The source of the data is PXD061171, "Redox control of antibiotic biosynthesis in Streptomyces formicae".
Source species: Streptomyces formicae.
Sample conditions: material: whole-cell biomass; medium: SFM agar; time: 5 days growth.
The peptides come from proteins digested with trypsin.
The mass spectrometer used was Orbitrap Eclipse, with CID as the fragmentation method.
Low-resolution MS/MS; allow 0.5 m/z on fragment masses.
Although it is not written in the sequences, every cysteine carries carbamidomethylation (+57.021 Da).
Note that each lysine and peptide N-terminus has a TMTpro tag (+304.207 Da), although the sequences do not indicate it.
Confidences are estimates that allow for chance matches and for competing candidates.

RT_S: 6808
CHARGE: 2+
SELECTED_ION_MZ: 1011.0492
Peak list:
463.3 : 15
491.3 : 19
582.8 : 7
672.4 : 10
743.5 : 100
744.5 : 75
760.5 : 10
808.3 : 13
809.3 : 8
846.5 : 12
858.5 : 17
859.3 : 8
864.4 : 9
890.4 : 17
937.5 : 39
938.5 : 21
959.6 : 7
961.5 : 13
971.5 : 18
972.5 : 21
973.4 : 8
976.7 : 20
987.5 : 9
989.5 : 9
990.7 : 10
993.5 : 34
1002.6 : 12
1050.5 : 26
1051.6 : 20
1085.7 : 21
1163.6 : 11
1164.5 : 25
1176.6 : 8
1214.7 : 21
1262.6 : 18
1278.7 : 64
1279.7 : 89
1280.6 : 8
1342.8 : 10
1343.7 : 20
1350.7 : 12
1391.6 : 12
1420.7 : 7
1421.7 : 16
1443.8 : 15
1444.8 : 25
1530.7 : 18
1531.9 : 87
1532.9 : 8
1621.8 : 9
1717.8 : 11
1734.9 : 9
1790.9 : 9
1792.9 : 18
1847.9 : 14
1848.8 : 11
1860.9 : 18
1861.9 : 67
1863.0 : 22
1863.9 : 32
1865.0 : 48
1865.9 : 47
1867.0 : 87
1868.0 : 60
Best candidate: WSTEEILDAAAELLR (99%)
Modified residues: only the fixed ones | Precursor error: +1.8 ppm | Bonds covered: 10 of 14 | Source protein: Transcriptional regulator (KY5_1027c, A0A291Q3I2) | Location: 7-21 | Organism: Streptomyces formicae | Order not fixed by the main ion series: A11-R15
Fragment annotation: y6 = 672.4, y7 = 743.5, y8 = 858.5, y9 = 971.5, y12 = 1342.8, y13 = 1443.8, y14 = 1530.7, b1 = 491.3, b4 = 808.3, b5 = 937.5, b6 = 1050.5, b7 = 1163.6, b8 = 1278.7, b10 = 1420.7, a1 = 463.3, b4 13C = 809.3, y8 13C = 859.3, b5 13C = 938.5, b6 13C = 1051.6